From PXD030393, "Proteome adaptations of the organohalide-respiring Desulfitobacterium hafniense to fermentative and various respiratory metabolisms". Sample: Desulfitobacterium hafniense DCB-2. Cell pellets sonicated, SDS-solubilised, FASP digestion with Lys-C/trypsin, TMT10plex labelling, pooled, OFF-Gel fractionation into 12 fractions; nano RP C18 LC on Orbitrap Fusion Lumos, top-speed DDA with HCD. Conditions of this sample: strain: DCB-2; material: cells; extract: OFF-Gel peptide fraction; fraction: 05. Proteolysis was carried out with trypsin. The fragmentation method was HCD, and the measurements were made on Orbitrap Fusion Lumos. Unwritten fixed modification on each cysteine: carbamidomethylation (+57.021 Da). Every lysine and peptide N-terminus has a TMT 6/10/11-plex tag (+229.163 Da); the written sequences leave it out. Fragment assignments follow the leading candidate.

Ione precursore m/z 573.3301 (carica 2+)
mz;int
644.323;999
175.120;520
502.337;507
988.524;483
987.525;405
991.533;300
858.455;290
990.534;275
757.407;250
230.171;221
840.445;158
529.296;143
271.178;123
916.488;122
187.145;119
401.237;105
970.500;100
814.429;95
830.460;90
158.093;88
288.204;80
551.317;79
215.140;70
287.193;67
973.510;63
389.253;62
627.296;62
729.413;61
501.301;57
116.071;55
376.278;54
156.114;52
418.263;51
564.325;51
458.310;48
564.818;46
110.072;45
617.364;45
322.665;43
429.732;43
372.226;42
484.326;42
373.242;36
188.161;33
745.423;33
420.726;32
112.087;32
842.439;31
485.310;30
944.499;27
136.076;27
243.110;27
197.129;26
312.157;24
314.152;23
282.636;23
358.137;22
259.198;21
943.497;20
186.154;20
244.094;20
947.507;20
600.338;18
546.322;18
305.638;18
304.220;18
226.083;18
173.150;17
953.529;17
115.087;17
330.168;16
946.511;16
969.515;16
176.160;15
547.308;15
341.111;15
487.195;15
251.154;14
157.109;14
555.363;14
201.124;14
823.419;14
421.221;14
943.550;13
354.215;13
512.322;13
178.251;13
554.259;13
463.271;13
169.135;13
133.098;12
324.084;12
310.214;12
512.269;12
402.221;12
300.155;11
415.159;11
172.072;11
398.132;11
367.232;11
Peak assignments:
- b4, 644.323
- y1, 175.120
- y4, 502.337
- b6, 858.455
- b5, 757.407
- tag ion, 230.171
- b6-H2O, 840.445
- b3, 529.296
- y2-NH3, 271.178
- int. LT-CO, 187.145
- b2, 401.237
- a6, 830.460
- y1-NH3, 158.093
- y2, 288.204
- int. LT, 215.140
- b1, 287.193
- y3, 389.253
- b4-NH3, 627.296
- a5, 729.413
- a3, 501.301
- p-H2O++, 564.325
- p-NH3++, 564.818
- y5, 617.364
- y3-NH3, 372.226
- y4-H2O, 484.326
- a2, 373.242
- y6, 745.423
- imm R-NH3, 112.087
- y7-NH3, 842.439
- y4-NH3, 485.310
- int. NQ, 243.110
- int. LT-H2O, 197.129
- int. DLT-H2O, 312.157
- int. NQD, 358.137
- a1, 259.198
- int. QD, 244.094
- y5-NH3, 600.338
- b7-H2O, 953.529
- int. DLT, 330.168
- y1-H2O, 157.109
- b3-NH3, 512.269
Possible sequences:
1) GNQDLTIR 0.99
Mods: only the fixed ones; Calculated monoisotopic mass: 1144.6403 Da; Matched intensity: 61%; Bonds covered: 7 of 7; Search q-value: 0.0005; Organism: Desulfitobacterium hafniense; Precursor neutral mass: 1144.646 Da; Residues the ladder does not order: none